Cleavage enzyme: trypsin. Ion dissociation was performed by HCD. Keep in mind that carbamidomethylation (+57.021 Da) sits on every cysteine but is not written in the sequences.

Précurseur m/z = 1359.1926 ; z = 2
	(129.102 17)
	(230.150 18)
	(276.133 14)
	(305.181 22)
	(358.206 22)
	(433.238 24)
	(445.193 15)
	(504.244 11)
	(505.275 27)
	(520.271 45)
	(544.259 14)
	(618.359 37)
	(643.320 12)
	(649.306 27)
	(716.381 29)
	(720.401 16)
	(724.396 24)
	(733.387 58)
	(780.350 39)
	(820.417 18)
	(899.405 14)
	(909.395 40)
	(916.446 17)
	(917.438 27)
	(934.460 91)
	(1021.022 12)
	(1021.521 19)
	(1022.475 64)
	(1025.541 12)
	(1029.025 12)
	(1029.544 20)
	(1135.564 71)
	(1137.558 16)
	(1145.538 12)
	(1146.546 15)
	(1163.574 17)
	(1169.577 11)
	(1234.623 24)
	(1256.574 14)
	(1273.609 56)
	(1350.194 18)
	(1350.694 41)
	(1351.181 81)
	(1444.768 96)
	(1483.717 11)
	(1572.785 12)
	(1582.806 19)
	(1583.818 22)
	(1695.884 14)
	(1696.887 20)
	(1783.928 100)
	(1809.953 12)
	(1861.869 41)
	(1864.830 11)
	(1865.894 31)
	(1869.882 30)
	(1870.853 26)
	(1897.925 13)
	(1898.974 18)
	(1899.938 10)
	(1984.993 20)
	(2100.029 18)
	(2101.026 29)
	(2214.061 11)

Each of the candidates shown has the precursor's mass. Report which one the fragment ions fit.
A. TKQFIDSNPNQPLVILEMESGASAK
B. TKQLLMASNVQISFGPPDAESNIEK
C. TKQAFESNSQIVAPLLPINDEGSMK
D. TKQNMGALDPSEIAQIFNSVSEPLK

The peptide is TKQFIDSNPNQPLVILEMESGASAK (A). Matched b and y ions: 24 for A, 2 for B, 3 for C and 3 for D.

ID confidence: 0.99
Ion assignments: 1783.93 -> y17, 1444.77 -> y14, 934.46 -> b8, 1135.56 -> y11, 1022.48 -> y10, 733.39 -> b6, 1273.61 -> b11, 520.27 -> y6, 1350.69 -> parent-NH3²⁺, 909.40 -> y9, 780.35 -> y8, 618.36 -> b5, 2101.03 -> y20 13C, 649.31 -> y7, 505.28 -> b4, 917.44 -> b8-NH3, 1234.62 -> y12, 433.24 -> y5, 358.21 -> b3, 1583.82 -> b14 13C, 305.18 -> y3, 1984.99 -> y19, 1696.89 -> b15 13C, 1582.81 -> b14, 820.42 -> b7, 1350.19 -> parent-H2O²⁺, 2100.03 -> y20, 230.15 -> b2, 916.45 -> b8-H2O, 129.10 -> y1-H2O, 1146.55 -> b10 13C, 1695.88 -> b15, 276.13 -> internal QF, 1256.57 -> b11-NH3, 1145.54 -> b10, 504.24 -> internal QFID